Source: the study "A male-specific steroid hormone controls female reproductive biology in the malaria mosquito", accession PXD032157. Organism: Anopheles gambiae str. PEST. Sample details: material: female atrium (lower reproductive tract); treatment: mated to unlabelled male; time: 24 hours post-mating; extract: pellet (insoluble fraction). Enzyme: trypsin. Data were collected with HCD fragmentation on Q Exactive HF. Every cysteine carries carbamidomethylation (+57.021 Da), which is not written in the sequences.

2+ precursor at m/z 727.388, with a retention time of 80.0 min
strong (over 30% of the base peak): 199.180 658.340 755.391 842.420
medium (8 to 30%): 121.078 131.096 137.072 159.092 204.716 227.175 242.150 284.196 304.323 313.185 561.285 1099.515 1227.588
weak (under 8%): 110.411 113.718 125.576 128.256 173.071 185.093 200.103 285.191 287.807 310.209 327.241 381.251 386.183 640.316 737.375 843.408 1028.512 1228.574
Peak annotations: y6 (755.391), a2 (199.180), y5 (658.340), y7 (842.420), b3 (284.196), W immonium (159.092), b2 (227.175), y11 (1227.588), y4 (561.285), int(IGAA) (313.185), int(IGA) (242.150), int(GAA) (200.103), y8 (1028.512), int(GAAW) (386.183), int(SP) (185.093)
Leading candidate: LIGAAWSPPPWMK [99%]
Elemental formula: C71H104N16O15S; Theoretical neutral mass: 1452.7588 Da; Bond coverage: 7 of 12; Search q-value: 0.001; Source protein: Glucosylceramidase (1281524, Q7PXX9); Position in protein: 217-229; Measured neutral mass: 1452.761 Da; Order not fixed by the main ion series: P10-K13